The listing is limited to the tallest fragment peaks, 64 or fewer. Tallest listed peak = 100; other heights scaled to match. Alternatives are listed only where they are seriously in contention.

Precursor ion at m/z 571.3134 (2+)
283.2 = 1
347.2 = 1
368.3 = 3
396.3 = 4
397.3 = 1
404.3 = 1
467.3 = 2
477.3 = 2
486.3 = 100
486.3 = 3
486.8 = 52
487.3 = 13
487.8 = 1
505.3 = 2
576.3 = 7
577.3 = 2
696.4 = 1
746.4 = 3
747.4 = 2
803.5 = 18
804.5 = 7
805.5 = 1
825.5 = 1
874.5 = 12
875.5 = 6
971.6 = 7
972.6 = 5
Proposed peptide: GIPAGGIATGAEK [0.99]
PTMs: none
Precursor mass error: -1.4 ppm
Share of listed intensity explained: 70%
Bond coverage: 8 of 12
Protein: Aminopeptidase Y (APE3, P37302)
Location: 446-458
Observed mass: 1140.612 Da
Residues the ladder does not order: G1-I2, G6-I7, A11-K13
Peak annotations:
283.2 = 1 [none]
347.2 = 1 [y3]
368.3 = 3 [a5]
396.3 = 4 [b5]
397.3 = 1 [b5 isotope]
404.3 = 1 [y4]
467.3 = 2 [none]
477.3 = 2 [none]
486.3 = 100 [y11++]
486.3 = 3 [none]
486.8 = 52 [none]
487.3 = 13 [none]
487.8 = 1 [none]
505.3 = 2 [y5]
576.3 = 7 [y6]
577.3 = 2 [y6 isotope]
696.4 = 1 [none]
746.4 = 3 [y8]
747.4 = 2 [none]
803.5 = 18 [y9]
804.5 = 7 [y9 isotope]
805.5 = 1 [none]
825.5 = 1 [none]
874.5 = 12 [y10]
875.5 = 6 [y10 isotope]
971.6 = 7 [y11]
972.6 = 5 [y11 isotope]

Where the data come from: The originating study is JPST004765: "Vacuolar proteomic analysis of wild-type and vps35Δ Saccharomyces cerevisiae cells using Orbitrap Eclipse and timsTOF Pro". The sample was taken from Saccharomyces cerevisiae. Label-free proteomics of vacuoles isolated from wild-type and vps35Δ (retromer-deficient) Saccharomyces cerevisiae BY4741 cells harvested at stationary phase. The aim is to identify retromer cargoes that accumulate on vacuoles when retromer fails and that promote vacuolar membrane curvature linked to lipid droplet degradation. Cleaved with trypsin. Expect fragment mass errors of up to 0.5 m/z.